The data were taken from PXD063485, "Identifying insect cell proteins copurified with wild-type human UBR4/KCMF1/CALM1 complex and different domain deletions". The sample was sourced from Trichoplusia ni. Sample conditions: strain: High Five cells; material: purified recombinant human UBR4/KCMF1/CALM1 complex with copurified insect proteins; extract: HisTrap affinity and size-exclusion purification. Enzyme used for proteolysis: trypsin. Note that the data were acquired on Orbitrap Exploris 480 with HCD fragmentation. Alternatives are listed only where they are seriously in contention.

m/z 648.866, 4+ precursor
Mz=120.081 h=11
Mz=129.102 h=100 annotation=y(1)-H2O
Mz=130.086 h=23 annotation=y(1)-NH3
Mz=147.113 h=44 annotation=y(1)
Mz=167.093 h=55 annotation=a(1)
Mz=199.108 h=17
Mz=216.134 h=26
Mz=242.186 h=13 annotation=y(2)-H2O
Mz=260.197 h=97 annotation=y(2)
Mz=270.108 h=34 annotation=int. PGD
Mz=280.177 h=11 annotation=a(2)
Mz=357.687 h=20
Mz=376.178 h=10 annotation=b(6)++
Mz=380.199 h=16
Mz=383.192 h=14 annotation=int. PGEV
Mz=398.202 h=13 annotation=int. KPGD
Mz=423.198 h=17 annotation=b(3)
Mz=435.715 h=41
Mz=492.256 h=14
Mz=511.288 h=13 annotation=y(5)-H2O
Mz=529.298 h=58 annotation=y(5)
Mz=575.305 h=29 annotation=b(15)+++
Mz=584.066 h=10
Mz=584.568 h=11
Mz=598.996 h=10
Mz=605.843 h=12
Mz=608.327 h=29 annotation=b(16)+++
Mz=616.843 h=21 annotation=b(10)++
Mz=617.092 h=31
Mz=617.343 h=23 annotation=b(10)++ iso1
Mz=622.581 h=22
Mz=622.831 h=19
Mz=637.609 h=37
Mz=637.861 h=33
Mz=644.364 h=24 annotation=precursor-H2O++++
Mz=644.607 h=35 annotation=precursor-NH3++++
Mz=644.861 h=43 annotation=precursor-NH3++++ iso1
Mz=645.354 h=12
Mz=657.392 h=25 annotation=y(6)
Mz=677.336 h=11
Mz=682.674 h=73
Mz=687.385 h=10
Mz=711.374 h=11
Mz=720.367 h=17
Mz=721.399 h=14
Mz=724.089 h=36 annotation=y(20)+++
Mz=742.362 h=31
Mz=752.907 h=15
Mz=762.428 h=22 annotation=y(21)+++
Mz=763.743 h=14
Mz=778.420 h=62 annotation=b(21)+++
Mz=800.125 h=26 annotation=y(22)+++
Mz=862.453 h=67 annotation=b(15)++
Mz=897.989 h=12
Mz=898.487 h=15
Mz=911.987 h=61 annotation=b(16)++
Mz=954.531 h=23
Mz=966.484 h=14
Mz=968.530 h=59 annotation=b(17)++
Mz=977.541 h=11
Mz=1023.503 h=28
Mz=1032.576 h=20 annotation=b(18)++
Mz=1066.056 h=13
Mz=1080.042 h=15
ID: [+57.0215]-HLDGRDLLVRHAPGEVIKPGDLK
Reliability: about even
Lower-ranked matches: H[+57.0215]LDGRDLLVRHAPGEVIKPGDLK (less likely); HLD[+57.0215]GRDLLVRHAPGEVIKPGDLK (less likely)
Observed mass: 2591.435 Da